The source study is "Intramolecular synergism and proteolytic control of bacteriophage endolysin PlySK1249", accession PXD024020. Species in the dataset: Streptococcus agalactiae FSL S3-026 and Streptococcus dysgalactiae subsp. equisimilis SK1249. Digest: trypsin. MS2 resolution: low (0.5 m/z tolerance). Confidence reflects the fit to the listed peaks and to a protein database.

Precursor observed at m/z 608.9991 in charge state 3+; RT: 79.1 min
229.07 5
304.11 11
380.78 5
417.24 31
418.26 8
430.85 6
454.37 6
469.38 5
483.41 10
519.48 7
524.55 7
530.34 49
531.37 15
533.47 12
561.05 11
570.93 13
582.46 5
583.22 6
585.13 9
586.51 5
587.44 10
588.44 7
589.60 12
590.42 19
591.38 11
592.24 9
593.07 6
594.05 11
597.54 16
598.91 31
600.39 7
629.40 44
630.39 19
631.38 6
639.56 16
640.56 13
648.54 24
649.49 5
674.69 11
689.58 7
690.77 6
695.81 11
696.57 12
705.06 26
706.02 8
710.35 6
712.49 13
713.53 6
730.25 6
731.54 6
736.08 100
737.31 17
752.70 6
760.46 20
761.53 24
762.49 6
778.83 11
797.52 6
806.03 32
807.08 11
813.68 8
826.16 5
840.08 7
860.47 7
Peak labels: y2 (304.11) | y6++ (380.78) | y3 (417.24) | y3 iso1 (418.26) | y4 (530.34) | y4 iso1 (531.37) | b10++ (533.47) | y9++ (585.13) | b11++ (598.91) | b6 (600.39) | y5 (629.40) | y5 iso1 (630.39) | b12-H2O++ (639.56) | b12++ (648.54) | b13++ (705.06) | y6 (760.46) | b14++ (761.53) | b15++ (826.16)
Assignment: AKEGTLGFNFMVLLER
P(correct): 90%
Alternatives: none in contention
Precursor mass error: +8.3 ppm; Cleavages seen: 8 of 15; From protein: Small ribosomal subunit protein uS4 (rpsD, Q8E2M6); Protein positions: 78-93; Taxon: Streptococcus agalactiae; Measured neutral mass: 1823.975 Da